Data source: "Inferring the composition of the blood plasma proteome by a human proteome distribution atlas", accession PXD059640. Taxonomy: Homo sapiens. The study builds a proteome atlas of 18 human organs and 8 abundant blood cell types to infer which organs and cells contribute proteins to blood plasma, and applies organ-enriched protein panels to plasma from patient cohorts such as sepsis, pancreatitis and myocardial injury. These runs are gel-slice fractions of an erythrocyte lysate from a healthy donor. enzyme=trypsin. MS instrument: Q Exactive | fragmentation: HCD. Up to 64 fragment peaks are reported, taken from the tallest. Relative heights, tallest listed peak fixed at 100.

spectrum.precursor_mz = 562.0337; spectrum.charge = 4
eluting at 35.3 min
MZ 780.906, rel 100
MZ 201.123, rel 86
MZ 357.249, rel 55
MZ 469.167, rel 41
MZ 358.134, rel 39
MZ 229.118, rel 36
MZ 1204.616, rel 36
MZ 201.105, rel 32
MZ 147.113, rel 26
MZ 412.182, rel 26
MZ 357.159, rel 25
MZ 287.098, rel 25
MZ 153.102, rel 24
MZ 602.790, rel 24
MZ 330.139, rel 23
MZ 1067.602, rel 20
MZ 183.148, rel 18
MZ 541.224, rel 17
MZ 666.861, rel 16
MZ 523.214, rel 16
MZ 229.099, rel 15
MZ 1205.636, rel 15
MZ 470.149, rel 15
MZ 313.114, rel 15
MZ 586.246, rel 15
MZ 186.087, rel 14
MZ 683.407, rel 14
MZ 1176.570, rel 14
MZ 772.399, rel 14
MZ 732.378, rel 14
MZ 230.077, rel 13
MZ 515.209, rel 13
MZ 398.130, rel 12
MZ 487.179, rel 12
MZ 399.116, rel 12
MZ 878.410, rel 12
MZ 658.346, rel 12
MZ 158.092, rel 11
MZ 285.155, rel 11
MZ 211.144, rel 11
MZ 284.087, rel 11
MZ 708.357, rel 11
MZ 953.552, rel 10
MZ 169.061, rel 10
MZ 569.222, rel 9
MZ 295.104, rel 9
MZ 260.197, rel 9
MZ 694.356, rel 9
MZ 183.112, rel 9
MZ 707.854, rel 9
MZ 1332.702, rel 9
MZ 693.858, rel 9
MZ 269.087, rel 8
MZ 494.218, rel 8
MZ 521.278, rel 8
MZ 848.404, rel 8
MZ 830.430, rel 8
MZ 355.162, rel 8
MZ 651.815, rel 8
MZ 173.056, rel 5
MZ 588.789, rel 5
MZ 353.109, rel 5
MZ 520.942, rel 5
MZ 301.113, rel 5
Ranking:
1) VEGDNAVPMQHNNRPTQPLK, probability 99%
Molecular formula: C94H153N31O31S
Monoisotopic mass: 2244.1069 Da
Cleavages seen: 12 of 19
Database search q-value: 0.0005
Taxon: Homo sapiens
Peptide ends: one end was not made by the enzyme
Order taken from the database: V1-E2, G3-N5, Q10-H11, N13-R14, P15-Q17
Peak labels: y1 (147.113), int(NA-28) (158.092), int(GD) (173.056), int(PL-28) (183.148), int(NA) (186.087), int(PM-28) (201.105), a2 (201.123), int(PL) (211.144), int(PM) (229.099), b2 (229.118), int(DN) (230.077), y2 (260.197), int(NAV) (285.155), int(GDN) (287.098), int(DNA) (301.113), int(PMQ) (357.159), y3 (357.249), int(GDNA) (358.134), int(PMQH) (494.218), b5 (515.209), y13^3+ (520.942), y13^3+ isotope (521.278), b6-17 (569.222), b6 (586.246), y11-17^2+ (658.346), y11^2+ (666.861), y6 (683.407), y12^2+ (732.378), y13-17^2+ (772.399), y13^2+ (780.906), y8 (953.552), y9 (1067.602), y11 (1332.702)